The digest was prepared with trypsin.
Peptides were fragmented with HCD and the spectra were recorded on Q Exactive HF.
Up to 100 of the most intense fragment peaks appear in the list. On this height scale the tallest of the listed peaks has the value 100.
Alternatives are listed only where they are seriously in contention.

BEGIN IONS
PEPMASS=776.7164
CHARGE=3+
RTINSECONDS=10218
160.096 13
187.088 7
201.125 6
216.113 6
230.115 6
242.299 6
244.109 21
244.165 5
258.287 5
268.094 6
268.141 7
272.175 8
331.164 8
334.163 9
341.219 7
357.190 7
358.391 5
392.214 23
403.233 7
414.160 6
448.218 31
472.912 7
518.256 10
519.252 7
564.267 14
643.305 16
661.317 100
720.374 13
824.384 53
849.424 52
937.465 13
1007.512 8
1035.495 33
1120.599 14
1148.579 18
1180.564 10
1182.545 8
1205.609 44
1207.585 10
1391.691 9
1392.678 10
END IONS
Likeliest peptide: [Gln->pyro-Glu]-QRPGQGLEWIGWIYPGDGSTK
Reliability: 99%
Also possible: -
Modified residues: cyclisation to pyroglutamate on the N-terminus | Calculated monoisotopic mass: 2327.1335 Da | Intensity explained: 73% | Backbone bonds with an ion: 11 of 20 | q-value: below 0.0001
Interpreted peaks:
392.214 y4
564.267 y6
661.317 y7
331.164 y7++
824.384 y8
937.465 y9
1180.564 y11
268.141 b2
720.374 b7
849.424 b8
1035.495 b9
518.256 b9++
1148.579 b10
1205.609 b11
1391.691 b12
643.305 y7-H2O
1007.512 a9
1120.599 a10
216.113 int GW-CO
244.109 int GW